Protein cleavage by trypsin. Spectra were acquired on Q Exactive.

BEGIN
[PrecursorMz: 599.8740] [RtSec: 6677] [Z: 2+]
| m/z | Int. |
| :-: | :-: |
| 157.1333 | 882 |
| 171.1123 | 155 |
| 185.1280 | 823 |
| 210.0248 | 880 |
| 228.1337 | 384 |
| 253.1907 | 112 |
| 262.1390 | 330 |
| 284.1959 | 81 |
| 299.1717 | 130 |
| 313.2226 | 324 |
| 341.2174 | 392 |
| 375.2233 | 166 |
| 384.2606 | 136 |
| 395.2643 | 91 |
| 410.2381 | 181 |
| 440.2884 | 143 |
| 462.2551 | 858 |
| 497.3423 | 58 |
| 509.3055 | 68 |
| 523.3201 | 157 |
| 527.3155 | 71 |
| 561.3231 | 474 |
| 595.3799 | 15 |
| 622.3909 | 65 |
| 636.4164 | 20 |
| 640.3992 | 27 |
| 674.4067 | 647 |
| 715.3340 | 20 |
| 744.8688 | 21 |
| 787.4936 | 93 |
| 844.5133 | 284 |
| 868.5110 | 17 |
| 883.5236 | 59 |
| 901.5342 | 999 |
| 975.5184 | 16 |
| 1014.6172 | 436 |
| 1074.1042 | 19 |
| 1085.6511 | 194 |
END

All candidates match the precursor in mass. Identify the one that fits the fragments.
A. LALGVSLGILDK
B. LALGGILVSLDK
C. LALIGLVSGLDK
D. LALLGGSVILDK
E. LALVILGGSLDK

Answer B: LALGGILVSLDK.

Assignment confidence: firm
Fragment annotation: a2 at 157.1333; LG internal at 171.1123; b2 at 185.1280; LGG internal at 228.1337; y2 at 262.1390; GIL internal at 284.1959; ALGG internal at 299.1717; LGGI internal at 341.2174; y3 at 375.2233; y4 at 462.2551; y5 at 561.3231; y6 at 674.4067; y7 at 787.4936; y8 at 844.5133; y9-18 at 883.5236; y9 at 901.5342; y10 at 1014.6172; y11 at 1085.6511